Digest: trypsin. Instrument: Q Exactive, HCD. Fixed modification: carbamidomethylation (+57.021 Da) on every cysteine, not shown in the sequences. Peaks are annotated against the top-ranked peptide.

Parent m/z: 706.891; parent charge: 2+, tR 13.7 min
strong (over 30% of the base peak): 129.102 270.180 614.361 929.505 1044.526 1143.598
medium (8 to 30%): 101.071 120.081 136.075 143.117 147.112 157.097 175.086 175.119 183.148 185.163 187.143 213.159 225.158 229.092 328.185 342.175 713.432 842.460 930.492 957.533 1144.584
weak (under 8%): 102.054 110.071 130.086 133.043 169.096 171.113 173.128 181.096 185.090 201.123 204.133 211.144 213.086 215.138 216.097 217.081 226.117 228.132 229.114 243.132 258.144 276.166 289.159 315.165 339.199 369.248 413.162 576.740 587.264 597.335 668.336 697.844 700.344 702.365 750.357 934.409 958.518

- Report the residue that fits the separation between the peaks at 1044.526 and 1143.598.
  Gap 99.072: valine (V), residue mass 99.068.

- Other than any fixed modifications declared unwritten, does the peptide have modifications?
  No, none.

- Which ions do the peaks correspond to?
  - 175.12: y1 +R
- 276.17: y2 +T
- 614.36: y5 +PQI
- 713.43: y6 +V
- 842.46: y7 +E
- 929.51: y8 +S
- 1044.53: y9 +D
- 1143.60: y10 +V
- 157.10: b2 +GV
- 270.18: b3 +I
- 369.25: b4 +V
- 700.34: b7 +DSE
- 597.34: y5-17
- 129.10: a2
- 185.16: VI-28 internal
- 187.14: IT-28 internal
- 213.16: VI internal
- 215.14: IT internal
- 217.08: SE internal
- 226.12: PQ internal
- 328.19: IVD internal
- 339.20: PQI internal
- 101.07: imm(Q)
- 102.05: imm(E)

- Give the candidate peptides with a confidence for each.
  1) GVIVDSEVPQITR: 0.99